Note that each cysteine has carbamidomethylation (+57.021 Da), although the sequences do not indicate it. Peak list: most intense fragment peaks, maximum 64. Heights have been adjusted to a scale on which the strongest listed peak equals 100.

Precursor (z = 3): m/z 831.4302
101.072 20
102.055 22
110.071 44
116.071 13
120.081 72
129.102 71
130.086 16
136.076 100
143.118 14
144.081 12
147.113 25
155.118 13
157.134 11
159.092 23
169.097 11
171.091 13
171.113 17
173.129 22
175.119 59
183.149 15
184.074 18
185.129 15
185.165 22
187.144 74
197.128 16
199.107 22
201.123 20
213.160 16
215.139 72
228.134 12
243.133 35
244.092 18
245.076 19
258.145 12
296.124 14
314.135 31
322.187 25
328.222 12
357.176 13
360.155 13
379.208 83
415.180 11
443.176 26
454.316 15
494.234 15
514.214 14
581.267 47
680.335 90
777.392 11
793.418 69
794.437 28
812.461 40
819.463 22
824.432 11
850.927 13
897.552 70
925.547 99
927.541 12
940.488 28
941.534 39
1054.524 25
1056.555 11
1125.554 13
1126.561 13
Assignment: LALRPSSSLPTDEANFIVSDGFR (0.99)
Chemical formula: C110H174N30O36
Species: Neurospora crassa
Neutral mass: 2491.269 Da
Annotation: 175.119 [y(1)], 322.187 [y(2)], 379.208 [y(3)], 494.234 [y(4)], 581.267 [y(5)], 680.335 [y(6)], 793.418 [y(7)], 940.488 [y(8)], 1054.524 [y(9)], 185.129 [b(2)], 454.316 [b(4)], 812.461 [b(8)], 925.547 [b(9)], 157.134 [a(2)], 897.552 [a(9)], 296.124 [internal-PTD-18], 314.135 [internal-PTD], 443.176 [internal-PTDE], 514.214 [internal-PTDEA], 102.055 [imm. E], 120.081 [imm. F]

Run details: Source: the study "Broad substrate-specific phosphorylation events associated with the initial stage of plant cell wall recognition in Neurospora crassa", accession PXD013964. Sample: Neurospora crassa. Recorded for this sample: strain: FGSC 2489; genotype: wild type; medium: Vogel's salts, pre-grown on 2% sucrose; treatment: glucomannodextrins; dose: 2 mM; time: 2 minute. Proteolysis was carried out with trypsin. These spectra were measured on Q Exactive.